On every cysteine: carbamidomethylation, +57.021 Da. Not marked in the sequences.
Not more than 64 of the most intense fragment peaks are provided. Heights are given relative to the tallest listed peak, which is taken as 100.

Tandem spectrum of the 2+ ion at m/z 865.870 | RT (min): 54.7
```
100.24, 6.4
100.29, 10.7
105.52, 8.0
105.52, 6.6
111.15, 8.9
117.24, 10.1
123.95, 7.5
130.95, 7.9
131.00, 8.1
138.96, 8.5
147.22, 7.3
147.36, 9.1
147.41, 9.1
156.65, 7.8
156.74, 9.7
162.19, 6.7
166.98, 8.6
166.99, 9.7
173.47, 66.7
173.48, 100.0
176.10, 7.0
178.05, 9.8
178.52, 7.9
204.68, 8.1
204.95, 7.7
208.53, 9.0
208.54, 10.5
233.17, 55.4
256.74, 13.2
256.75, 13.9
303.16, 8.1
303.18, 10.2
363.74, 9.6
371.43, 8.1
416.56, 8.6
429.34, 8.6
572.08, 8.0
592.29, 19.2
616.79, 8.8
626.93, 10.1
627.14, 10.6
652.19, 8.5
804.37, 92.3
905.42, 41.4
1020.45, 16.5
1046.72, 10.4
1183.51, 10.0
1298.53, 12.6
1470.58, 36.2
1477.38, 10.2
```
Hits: {"IFGDDYDTPDGTCVR": "secure, 99%"}
Chemical formula: C73H107N19O28S; Monoisotopic mass: 1729.7254 Da; Neutral mass: 1729.725 Da; Order not fixed by the main ion series: I1-F2, G3-D4, P9-D10, G11-R15
Peak assignments: y5 at 592.29 | y7 at 804.37 | y8 at 905.42 | y9 at 1020.45 | y10 at 1183.51 | y11 at 1298.53 | y13 at 1470.58 | a2 at 233.17

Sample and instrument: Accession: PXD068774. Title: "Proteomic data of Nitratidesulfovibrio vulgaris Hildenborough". The sample originates from Nitratidesulfovibrio vulgaris str. Hildenborough. Sample conditions: strain: Hildenborough DSM 644; material: whole cell pellet; treatment: no sulfamethoxazole; dose: 0 µM; medium: hydrogen, acetate, sulfate; time: day 31, late stationary phase; extract: tryptic digest of crude extract. Proteins were digested with trypsin. Acquired on Orbitrap Fusion with HCD.